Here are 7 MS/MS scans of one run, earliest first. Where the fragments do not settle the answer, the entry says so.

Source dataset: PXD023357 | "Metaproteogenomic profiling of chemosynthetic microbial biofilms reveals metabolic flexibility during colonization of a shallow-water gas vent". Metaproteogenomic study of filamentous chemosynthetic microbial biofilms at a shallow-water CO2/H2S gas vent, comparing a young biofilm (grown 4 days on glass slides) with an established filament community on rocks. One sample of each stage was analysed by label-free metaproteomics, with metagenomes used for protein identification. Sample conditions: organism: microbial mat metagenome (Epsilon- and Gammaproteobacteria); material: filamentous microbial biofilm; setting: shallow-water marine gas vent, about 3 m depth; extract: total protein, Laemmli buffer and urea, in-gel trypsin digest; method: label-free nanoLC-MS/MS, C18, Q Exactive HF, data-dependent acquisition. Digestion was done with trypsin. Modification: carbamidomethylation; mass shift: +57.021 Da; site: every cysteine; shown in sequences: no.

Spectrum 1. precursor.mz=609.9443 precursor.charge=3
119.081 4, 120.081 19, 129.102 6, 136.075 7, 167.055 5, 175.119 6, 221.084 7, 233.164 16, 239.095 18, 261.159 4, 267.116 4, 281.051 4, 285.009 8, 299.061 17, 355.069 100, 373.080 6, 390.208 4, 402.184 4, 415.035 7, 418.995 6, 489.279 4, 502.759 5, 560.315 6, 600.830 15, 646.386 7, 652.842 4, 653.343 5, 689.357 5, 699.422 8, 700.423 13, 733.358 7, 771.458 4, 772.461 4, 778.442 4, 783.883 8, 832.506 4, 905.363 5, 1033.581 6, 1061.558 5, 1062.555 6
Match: EREDLM[+15.9949]DAYEAVSGAR
Posterior probability: 90%
Theoretical neutral mass: 1826.8105 Da; Mass error: +0.3 ppm; Order not shown by the fragments: E1-D7, A8-Y9, S13-A15
Identified fragments: 175.119 y1+, 390.208 y4+, 489.279 y5+, 560.315 y6+, 689.357 y7+, 905.363 b7+, 136.075 imm. Y

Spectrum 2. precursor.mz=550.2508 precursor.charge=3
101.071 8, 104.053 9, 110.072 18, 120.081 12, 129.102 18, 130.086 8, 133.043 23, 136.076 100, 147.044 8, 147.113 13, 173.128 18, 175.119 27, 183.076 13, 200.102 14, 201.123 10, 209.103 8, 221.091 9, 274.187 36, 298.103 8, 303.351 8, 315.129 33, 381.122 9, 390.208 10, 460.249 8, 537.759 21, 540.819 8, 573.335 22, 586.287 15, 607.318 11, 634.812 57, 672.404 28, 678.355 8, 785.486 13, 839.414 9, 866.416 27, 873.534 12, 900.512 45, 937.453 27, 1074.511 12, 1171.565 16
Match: YGCPPHAGMAFGLDR
Posterior probability: 99%
Theoretical neutral mass: 1647.7286 Da; Mass error: +1.2 ppm; Order not shown by the fragments: Y1-G2, G8-M9, G12-D14
Identified fragments: 175.119 y1+, 460.249 y4+, 607.318 y5+, 678.355 y6+, 866.416 y8+, 937.453 y9+, 1074.511 y10+, 537.759 y10++, 1171.565 y11+, 586.287 y11++, 634.812 y12++, 221.091 b2+, 381.122 b3+, 209.103 int. HA, 104.053 imm. M, 110.072 imm. H, 120.081 imm. F, 133.043 imm. C(cam), 136.076 imm. Y

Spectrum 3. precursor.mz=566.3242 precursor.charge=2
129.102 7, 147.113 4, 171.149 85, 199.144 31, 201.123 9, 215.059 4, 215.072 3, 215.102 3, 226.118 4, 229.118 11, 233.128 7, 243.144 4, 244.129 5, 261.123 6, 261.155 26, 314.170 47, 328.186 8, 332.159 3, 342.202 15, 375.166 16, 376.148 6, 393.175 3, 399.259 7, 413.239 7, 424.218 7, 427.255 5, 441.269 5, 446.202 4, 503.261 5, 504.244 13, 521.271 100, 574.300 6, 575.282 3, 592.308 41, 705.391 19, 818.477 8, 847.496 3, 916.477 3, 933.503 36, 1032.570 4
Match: VVDLLAPYNK
Posterior probability: 99%
Theoretical neutral mass: 1130.6336 Da; Mass error: +0.3 ppm; Order not shown by the fragments: none
Identified fragments: 147.113 y1+, 261.155 y2+, 424.218 y3+, 521.271 y4+, 592.308 y5+, 705.391 y6+, 818.477 y7+, 933.503 y8+, 1032.570 y9+, 199.144 b2+, 314.170 b3+, 427.255 b4+, 129.102 y1-H2O+, 243.144 y2-H2O+, 244.129 y2-NH3+, 503.261 y4-H2O+, 504.244 y4-NH3+, 575.282 y5-NH3+, 916.477 y8-NH3+, 171.149 a2+, 399.259 a4+, 201.123 int. DL-CO, 215.102 int. VD, 229.118 int. DL, 233.128 int. PY-CO, 261.123 int. PY, 328.186 int. VDL, 332.159 int. APY, 342.202 int. DLL, 375.166 int. PYN, 413.239 int. DLLA, 441.269 int. VDLL, 446.202 int. APYN

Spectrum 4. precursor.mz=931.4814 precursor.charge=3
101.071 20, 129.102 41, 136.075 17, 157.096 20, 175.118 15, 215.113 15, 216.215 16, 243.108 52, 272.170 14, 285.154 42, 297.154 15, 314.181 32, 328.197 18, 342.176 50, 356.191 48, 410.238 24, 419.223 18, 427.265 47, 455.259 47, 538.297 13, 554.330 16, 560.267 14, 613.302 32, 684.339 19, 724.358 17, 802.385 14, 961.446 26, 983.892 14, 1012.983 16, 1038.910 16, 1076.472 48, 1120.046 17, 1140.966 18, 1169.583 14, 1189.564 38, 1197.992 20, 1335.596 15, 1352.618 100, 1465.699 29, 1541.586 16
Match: VGGGAIVTLSSTGNLIYIDNYAGHGTNK
Posterior probability: 90%
Theoretical neutral mass: 2791.4141 Da; Mass error: +3.0 ppm; Order not shown by the fragments: V1-G2, G3-A5, T8-L9, S10-L15, N20-Y21, G23-H24, G25-K28
Identified fragments: 419.223 y4+, 613.302 y6+, 684.339 y7+, 961.446 y9+, 1076.472 y10+, 1189.564 y11+, 1352.618 y12+, 1465.699 y13+, 1012.983 y19++, 1120.046 y21++, 1169.583 y22++, 157.096 b2+, 342.176 b5+, 455.259 b6+, 554.330 b7+, 1335.596 y12-NH3+, 129.102 a2+, 314.181 a5+, 427.265 a6+, 243.108 int. GGGA, 285.154 int. GNL, 136.075 imm. Y

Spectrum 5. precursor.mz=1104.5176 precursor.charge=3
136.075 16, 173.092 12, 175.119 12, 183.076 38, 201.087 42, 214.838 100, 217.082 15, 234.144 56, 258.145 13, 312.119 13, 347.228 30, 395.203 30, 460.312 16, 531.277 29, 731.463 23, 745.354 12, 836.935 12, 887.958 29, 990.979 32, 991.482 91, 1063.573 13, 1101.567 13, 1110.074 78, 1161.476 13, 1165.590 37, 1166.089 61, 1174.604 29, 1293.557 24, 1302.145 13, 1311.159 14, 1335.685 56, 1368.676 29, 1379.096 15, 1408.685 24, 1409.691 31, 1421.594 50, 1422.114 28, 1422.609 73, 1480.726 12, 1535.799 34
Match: EAESCDCLQGFQLTHSLGGGTGSGMGTLLISK
Posterior probability: 60%
Could also be: EAESCDCLQGFQLTHSLGGGTGSGMGTLLLSK (prob. 25%)
Identified fragments (best match): 234.144 y2+, 347.228 y3+, 460.312 y4+, 731.463 y7+, 1063.573 y11+, 1335.685 y15+, 1535.799 y17+, 836.935 y18++, 1110.074 y23++, 201.087 b2+, 1101.567 y23-NH3++, 1165.590 y24-NH3++, 1302.145 y26-NH3++, 183.076 b2-H2O+, 312.119 b3-H2O+, 173.092 a2+, 258.145 int. SLG, 395.203 int. HSLG, 1166.089 y24-NH3++ M+1

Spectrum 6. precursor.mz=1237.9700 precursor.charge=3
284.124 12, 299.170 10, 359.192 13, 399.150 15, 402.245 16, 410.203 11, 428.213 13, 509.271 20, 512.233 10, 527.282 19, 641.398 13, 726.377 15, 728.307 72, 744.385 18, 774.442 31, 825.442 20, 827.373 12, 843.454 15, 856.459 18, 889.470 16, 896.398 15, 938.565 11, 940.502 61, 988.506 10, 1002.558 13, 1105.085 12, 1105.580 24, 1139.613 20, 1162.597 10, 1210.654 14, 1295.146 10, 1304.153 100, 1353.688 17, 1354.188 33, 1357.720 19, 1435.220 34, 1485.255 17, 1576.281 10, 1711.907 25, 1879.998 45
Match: GSITSVQAVYVPADDLTDPAPASVFAHLDATTVLNR
Posterior probability: 90%
Theoretical neutral mass: 3710.8792 Da; Mass error: +2.4 ppm; Order not shown by the fragments: G1-T4, S5-A8, P12-D14, L16-D18, P19-A20, P21-V24, A30-V33, L34-R36
Identified fragments: 402.245 y3+, 774.442 y7+, 889.470 y8+, 1002.558 y9+, 1139.613 y10+, 1210.654 y11+, 1357.720 y12+, 1711.907 y16+, 856.459 y16++, 1879.998 y18+, 940.502 y18++, 1105.085 y21++, 1162.597 y22++, 1304.153 y25++, 1353.688 y26++, 1435.220 y27++, 359.192 b4+, 744.385 b8+, 843.454 b9+, 1105.580 b11+, 1295.146 y25-H2O++, 428.213 b5-H2O+, 527.282 b6-H2O+, 726.377 b8-H2O+, 825.442 b9-H2O+, 988.506 b10-H2O+, 284.124 int. PAD, 299.170 int. VQA, 399.150 int. PADD, 512.233 int. PADDL, 1354.188 y26++ M+1

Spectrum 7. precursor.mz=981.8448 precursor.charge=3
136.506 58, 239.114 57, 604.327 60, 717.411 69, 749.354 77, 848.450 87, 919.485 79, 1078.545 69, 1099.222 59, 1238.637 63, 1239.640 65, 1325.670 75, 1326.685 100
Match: THLQDATPLTLGQELSGYVAMLETNLK
Posterior probability: 45%
Could also be: THLQDATPLTLGQEISGYVAMLETNLK (prob. 45%)
Identified fragments (best match): 604.327 y5+, 717.411 y6+, 848.450 y7+, 919.485 y8+, 1238.637 y11+, 1325.670 y12+, 239.114 b2+, 1078.545 b10+, 749.354 b7-H2O+, 1239.640 y11+ M+1